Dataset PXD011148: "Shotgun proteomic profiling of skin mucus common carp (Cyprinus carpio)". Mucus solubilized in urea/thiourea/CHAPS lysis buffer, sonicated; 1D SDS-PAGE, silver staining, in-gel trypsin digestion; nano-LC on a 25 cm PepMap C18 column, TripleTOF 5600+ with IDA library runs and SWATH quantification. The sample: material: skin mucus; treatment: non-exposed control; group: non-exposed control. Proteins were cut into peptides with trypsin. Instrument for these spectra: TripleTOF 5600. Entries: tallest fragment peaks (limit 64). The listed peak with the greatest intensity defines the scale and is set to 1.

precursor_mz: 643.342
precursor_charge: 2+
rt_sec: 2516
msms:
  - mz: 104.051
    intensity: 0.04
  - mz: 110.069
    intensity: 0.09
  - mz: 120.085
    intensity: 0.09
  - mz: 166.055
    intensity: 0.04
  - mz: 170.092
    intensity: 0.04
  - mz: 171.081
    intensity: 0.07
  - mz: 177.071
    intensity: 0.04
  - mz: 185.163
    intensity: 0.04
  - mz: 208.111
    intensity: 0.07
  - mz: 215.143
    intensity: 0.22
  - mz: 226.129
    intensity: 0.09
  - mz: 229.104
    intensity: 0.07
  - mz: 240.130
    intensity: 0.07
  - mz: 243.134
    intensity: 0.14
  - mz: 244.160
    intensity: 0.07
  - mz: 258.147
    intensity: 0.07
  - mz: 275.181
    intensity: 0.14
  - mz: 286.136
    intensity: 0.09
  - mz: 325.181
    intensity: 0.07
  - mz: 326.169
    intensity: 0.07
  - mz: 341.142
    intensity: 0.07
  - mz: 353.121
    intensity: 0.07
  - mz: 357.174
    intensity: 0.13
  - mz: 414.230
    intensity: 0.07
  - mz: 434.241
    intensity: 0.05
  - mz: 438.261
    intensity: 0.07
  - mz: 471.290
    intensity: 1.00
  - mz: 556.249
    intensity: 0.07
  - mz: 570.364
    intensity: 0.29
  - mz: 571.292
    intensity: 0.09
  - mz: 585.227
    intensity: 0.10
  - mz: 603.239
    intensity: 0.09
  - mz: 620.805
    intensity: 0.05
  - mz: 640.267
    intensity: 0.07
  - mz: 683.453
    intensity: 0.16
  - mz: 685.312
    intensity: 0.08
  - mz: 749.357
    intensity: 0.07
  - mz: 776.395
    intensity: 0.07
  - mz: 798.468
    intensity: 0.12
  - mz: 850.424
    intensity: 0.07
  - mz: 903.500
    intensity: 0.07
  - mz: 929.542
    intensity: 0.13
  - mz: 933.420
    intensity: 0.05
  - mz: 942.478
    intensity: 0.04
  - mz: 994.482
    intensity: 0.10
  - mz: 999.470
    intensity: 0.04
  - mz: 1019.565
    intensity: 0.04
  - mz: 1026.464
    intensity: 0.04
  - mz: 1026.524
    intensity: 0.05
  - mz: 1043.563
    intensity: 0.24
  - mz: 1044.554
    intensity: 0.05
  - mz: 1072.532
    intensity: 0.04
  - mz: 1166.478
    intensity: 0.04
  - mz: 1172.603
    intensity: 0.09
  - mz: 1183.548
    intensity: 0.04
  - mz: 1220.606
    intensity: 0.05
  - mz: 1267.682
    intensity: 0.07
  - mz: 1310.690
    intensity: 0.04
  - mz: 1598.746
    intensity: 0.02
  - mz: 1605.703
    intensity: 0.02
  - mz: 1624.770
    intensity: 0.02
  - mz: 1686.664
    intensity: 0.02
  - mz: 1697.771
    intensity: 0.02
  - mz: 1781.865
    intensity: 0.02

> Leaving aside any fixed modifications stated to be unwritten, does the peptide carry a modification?
The answer is no.

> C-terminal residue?
K, that is, lysine.

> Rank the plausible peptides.
IENMDLVPVQK
Estimated confidence: very high, 99%

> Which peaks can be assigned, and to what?
immonium M	104.051
a2+	215.143
b2+	243.134
y2-NH3+	258.147
b3+	357.174
y4+	471.290
y5+	570.364
b5-H2O+	585.227
b5+	603.239
y6+	683.453
y7+	798.468
b9-NH3+	994.482
y9-NH3+	1026.524
y9+	1043.563
y10+	1172.603

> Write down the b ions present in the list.
b2, b3 and b5.

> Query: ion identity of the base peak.
The peak at m/z 471.290 is the ion y4+, which here means the last 4 residues (PVQK), charge 1+.